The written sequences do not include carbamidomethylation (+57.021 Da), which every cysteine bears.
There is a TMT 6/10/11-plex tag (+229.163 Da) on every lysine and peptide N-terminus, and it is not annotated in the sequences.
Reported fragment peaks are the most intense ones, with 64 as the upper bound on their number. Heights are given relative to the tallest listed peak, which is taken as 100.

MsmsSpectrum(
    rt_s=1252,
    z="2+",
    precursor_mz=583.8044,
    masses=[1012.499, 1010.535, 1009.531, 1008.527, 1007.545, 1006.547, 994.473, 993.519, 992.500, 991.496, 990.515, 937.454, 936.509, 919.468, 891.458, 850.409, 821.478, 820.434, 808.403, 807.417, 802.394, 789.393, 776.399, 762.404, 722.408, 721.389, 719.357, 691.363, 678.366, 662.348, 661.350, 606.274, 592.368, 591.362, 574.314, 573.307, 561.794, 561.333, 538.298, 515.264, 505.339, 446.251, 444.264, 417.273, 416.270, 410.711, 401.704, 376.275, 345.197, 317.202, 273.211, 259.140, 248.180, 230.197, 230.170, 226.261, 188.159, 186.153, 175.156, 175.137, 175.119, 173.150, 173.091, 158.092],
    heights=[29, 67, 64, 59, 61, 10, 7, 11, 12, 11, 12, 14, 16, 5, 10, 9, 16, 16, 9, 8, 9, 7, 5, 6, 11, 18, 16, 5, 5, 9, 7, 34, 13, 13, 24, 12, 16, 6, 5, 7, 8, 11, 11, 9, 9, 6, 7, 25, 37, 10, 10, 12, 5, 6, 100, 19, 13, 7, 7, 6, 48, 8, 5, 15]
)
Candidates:
- SECITATR [0.98]
Modifications: only the fixed ones; Formula: C44[13C]4H84N13[15N]O17S; Monoisotopic mass: 1165.5964 Da; Explained intensity: 27%; Backbone bonds with an ion: 5 of 7; From protein: Centromere protein F (CENPF, P49454); Protein positions: 1326-1333; Taxon: Homo sapiens
Fragment ions: y1 (175.119), y5 (561.333), y7 (850.409), b1 (317.202), b2 (446.251), b3 (606.274), b4 (719.357), b7 (992.500), y1-NH3 (158.092), y2-NH3 (259.140), b5-H2O (802.394), a4 (691.363), tag ion (230.170)

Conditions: This one is from Homo sapiens. Sample details: strain: SaOS-2; material: osteosarcoma cells; tmt mix: MST4 overexpression and empty vector control, three replicates each. The proteins had been digested by trypsin. Acquisition details: instrument Orbitrap Fusion, fragmentation HCD.